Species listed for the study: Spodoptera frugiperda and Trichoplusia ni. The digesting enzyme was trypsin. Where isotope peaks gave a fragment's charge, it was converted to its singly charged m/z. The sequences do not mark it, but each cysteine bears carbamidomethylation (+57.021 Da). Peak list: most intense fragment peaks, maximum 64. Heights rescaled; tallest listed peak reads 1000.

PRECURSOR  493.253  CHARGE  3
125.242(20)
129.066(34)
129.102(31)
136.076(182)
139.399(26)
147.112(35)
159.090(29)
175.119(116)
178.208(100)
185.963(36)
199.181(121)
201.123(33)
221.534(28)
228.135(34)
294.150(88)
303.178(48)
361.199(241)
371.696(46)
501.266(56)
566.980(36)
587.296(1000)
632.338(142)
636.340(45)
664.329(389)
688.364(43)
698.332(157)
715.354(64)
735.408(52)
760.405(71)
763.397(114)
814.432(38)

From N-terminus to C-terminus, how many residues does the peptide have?
Its length is 12 residues.

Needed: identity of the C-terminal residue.
R, arginine.

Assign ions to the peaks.
* 175.119 = y_1
* 361.199 = y_2
* 587.296 = y_4
* 294.150 = y_4++
* 715.354 = y_5
* 814.432 = y_6
* 501.266 = b_5
* 664.329 = b_6
* 763.397 = b_7
* 698.332 = y_5-NH3
* 636.340 = a_6
* 735.408 = a_7
* 228.135 = internal VQ
* 136.076 = imm Y
* 159.090 = imm W

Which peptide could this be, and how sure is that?
KVSEGYVQPEWR
Match confidence: secure